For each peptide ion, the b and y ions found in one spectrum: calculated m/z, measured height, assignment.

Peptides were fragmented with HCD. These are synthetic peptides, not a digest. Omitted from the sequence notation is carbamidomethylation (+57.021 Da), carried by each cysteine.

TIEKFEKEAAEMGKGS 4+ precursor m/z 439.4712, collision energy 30
[106.050,116] y1
[163.071,79] y2
[215.139,447] b2
[291.166,185] y3
[344.182,53] b3
[348.188,1000] y4
[359.526,7] b9^3+
[375.676,30] y8^2+
[438.745,9] b7^2+
[471.234,70] y13^3+
[479.228,659] y5
[504.245,49] y10^2+
[514.249,102] y14^3+
[538.785,49] b9^2+
[551.943,78] y15^3+
[568.766,38] y11^2+
[574.303,55] b10^2+
[608.271,150] y6
[619.345,28] b5
[638.825,28] b11^2+
[642.300,145] y12^2+
[679.308,70] y7
[706.348,40] y13^2+
[748.388,42] b6
[750.345,192] y8
[770.869,17] y14^2+
[879.388,54] y9
[1007.483,14] y10

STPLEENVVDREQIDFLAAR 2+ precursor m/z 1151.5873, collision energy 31
[175.119,217] y1
[246.156,30] y2
[286.140,17] b3
[317.193,63] y3
[399.224,15] b4
[430.277,48] y4
[528.266,16] b5
[577.346,1000] y5
[609.833,693] y10^2+
[667.347,16] y11^2+
[692.373,62] y6
[766.415,45] y13^2+
[805.457,42] y7
[823.436,237] y14^2+
[870.420,56] b8
[887.958,190] y15^2+
[933.515,70] y8
[952.479,20] y16^2+
[993.494,17] b17^2+
[1057.547,123] y18^2+
[1062.558,91] y9
[1064.531,19] b19^2+
[1084.516,53] b10
[1218.659,154] y10
[1240.617,19] b11
[1369.659,39] b12
[1610.802,33] b14
[1725.829,356] b15

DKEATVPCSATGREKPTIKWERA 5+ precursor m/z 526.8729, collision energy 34
[244.129,128] b2
[246.156,70] y2
[345.190,79] y5^2+
[373.172,89] b3
[375.199,58] y3
[401.732,25] y6^2+
[444.209,94] b4
[452.256,27] y7^2+
[500.782,154] y8^2+
[524.627,27] y13^3+
[545.257,436] b5
[548.306,51] y14^3+
[561.278,340] y4
[564.830,47] y9^2+
[577.316,284] y15^3+
[629.351,23] y10^2+
[630.660,435] y16^3+
[644.325,116] b6
[663.011,1000] y17^3+
[689.373,174] y5
[735.912,22] y12^2+
[741.378,23] b7
[786.436,66] y13^2+
[802.457,60] y6
[821.955,81] y14^2+
[865.471,299] y15^2+
[903.505,22] y7
[945.486,241] y16^2+
[1000.557,50] y8

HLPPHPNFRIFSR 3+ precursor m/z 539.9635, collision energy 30
[175.119,41] y1
[251.150,340] b2
[409.219,5] y3
[518.788,34] y8^2+
[587.317,74] y9^2+
[635.844,92] y10^2+
[684.370,1000] y11^2+
[722.386,7] b12^2+
[740.912,46] y12^2+
[1036.569,7] y8

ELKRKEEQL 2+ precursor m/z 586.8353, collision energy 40
[132.102,252] y1
[243.134,703] b2
[260.160,152] y2
[392.737,123] b6^2+
[457.259,621] b7^2+
[465.772,385] y7^2+
[521.288,813] b8^2+
[522.314,189] y8^2+
[527.330,197] b4
[655.425,322] b5
[784.468,622] b6
[802.442,273] y6
[913.510,1000] b7
[930.537,667] y7
[1041.569,172] b8

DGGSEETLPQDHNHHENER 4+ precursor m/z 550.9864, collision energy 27
[173.056,151] b2
[175.119,18] y1
[230.077,104] b3
[317.109,52] b4
[342.657,44] y5^2+
[446.152,19] b5
[471.540,433] y11^3+
[509.235,77] y12^3+
[536.737,28] y8^2+
[542.917,98] y13^3+
[547.247,56] y4
[585.931,146] y14^3+
[594.250,49] y9^2+
[628.945,93] y15^3+
[657.956,104] y16^3+
[676.242,44] b7
[676.963,123] y17^3+
[684.306,29] y5
[695.970,20] y18^3+
[706.806,1000] y11^2+
[763.348,86] y12^2+
[813.872,113] y13^2+
[878.393,69] y14^2+

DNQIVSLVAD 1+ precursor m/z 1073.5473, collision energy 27
[230.077,75] b2
[304.150,31] y3
[358.136,941] b3
[471.220,1000] b4
[504.266,22] y5
[570.288,513] b5
[603.335,62] y6
[657.320,301] b6
[770.404,327] b7
[869.473,286] b8
[940.510,65] b9

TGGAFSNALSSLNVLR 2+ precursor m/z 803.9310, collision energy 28
[159.076,68] b2
[175.119,253] y1
[216.098,347] b3
[287.135,505] b4
[288.203,256] y2
[387.271,110] y3
[434.203,274] b5
[501.314,217] y4
[521.235,89] b6
[614.398,123] y5
[635.278,50] b7
[660.867,56] y12^2+
[701.430,338] y6
[706.315,170] b8
[788.462,1000] y7
[819.400,127] b9
[901.547,682] y8
[906.432,83] b10
[972.584,377] y9
[1086.627,356] y10
[1173.659,591] y11
[1320.727,239] y12

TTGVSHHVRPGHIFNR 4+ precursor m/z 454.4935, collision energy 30
[203.103,97] b2
[359.193,23] b4
[411.564,65] y10^3+
[436.230,50] y3
[457.250,99] y11^3+
[486.260,201] y12^3+
[498.778,29] y8^2+
[519.283,66] y13^3+
[538.290,1000] y14^3+
[548.312,100] y9^2+
[571.973,392] y15^3+
[616.842,205] y10^2+
[633.826,40] b12^2+
[685.371,34] y11^2+
[728.887,122] y12^2+

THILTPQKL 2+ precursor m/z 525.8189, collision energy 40
[132.102,11] y1
[233.145,4] b4^2+
[239.114,1000] b2
[260.197,273] y2
[283.668,4] b5^2+
[332.195,3] b6^2+
[352.198,503] b3
[388.255,22] y3
[460.272,3] b8^2+
[465.282,156] b4
[485.308,277] y4
[566.330,149] b5
[586.356,64] y5
[663.382,14] b6
[699.440,37] y6
[791.441,11] b7
[812.524,42] y7

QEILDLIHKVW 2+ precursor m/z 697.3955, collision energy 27
[205.097,940] y1
[258.108,627] b2
[304.166,499] y2
[371.193,485] b3
[432.261,355] y3
[545.816,243] b9^2+
[568.845,118] y9^2+
[569.319,542] y4
[595.351,1000] b10^2+
[599.304,136] b5
[682.404,135] y5
[712.388,257] b6
[795.488,300] y6
[910.515,536] y7
[962.531,159] b8
[1023.599,457] y8
[1090.625,239] b9
[1136.683,386] y9

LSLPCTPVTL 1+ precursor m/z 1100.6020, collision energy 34
[201.123,154] b2
[233.150,469] y2
[411.260,339] b4
[429.271,1000] y4
[530.318,412] y5
[769.391,134] b7
[787.402,672] y7
[900.486,98] y8

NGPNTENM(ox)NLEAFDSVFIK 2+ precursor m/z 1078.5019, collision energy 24
[147.113,119] y1
[260.197,174] y2
[269.124,28] b3
[383.167,100] b4
[407.265,568] y3
[484.215,26] b5
[506.334,95] y4
[593.366,277] y5
[613.258,118] b6
[708.393,231] y6
[727.301,30] b7
[855.461,261] y7
[874.336,36] b8
[887.422,73] y15^2+
[926.498,417] y8
[988.379,21] b9
[992.970,1000] y17^2+
[1021.480,601] y18^2+
[1055.541,472] y9
[1101.463,76] b10
[1168.625,186] y10
[1230.505,166] b11
[1282.668,260] y11
[1301.543,91] b12
[1429.703,183] y12
[1448.611,39] b13
[1543.746,430] y13
[1563.638,95] b14
[1672.789,208] y14
[1749.738,60] b16
[1773.836,105] y15
[1887.879,27] y16